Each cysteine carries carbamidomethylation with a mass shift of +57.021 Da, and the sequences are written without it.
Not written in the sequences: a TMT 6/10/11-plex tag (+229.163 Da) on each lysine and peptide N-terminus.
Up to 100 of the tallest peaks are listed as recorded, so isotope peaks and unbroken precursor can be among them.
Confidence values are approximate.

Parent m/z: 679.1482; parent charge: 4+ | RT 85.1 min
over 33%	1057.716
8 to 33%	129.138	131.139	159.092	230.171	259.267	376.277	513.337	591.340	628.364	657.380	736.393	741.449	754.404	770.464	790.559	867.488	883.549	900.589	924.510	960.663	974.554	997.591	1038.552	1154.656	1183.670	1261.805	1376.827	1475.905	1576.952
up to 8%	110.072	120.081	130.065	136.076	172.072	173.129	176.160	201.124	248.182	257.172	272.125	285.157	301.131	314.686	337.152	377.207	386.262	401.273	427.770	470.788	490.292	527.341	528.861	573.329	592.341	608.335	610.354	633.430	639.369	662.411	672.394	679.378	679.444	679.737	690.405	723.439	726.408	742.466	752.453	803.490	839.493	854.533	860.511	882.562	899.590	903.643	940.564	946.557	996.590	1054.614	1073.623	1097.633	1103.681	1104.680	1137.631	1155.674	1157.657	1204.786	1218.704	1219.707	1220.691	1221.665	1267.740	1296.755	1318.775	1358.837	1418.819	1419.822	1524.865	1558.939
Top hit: M(ox)LTYIGNVTVN(deam)GFPGIGKK [moderate]; or M(ox)LTYIGNVTVNGFPGIGKK with an M+1 precursor [very weak]
Either deamidation, or the instrument picked a heavier isotope.
Protein: Pyruvate carboxylase (pyc, Q9KWU4)
Organism: Bacillus subtilis
Observed mass: 2712.564 Da
Peak labels for the first candidate: Imm-F 120.081, tag reporter 129.138, tag reporter 131.139, Imm-Y 136.076, int(GN) 172.072, int(VT-CO) 173.129, int(VT) 201.124, whole tag 230.171, int(VN(deam)G) 272.125, int(IGN) 285.157, y1 376.277, b1 377.207, b2 490.292, b3-CH4SO 527.341, b3-H2O 573.329, b3 591.340, b3 isotope 592.341, b4-CH4SO 690.405, a4 726.408, b4-H2O 736.393, b4 754.404, y3 790.559, b5-CH4SO 803.490, a5 839.493, b6-CH4SO 860.511, b5 867.488, y4 903.643, b6 924.510, y5 960.663, b7-CH4SO 974.554, b7 1038.552, y6 1057.716, b8-CH4SO 1073.623, b8 1137.631, y7 1204.786, y8 1261.805, y9 1376.827, y10 1475.905, y11-H2O 1558.939, y11 1576.952

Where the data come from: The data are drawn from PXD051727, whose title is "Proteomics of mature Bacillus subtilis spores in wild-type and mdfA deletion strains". The sample was prepared from Bacillus subtilis PY79. Proteins were cut into peptides with trypsin. The mass spectrometer was Orbitrap Fusion.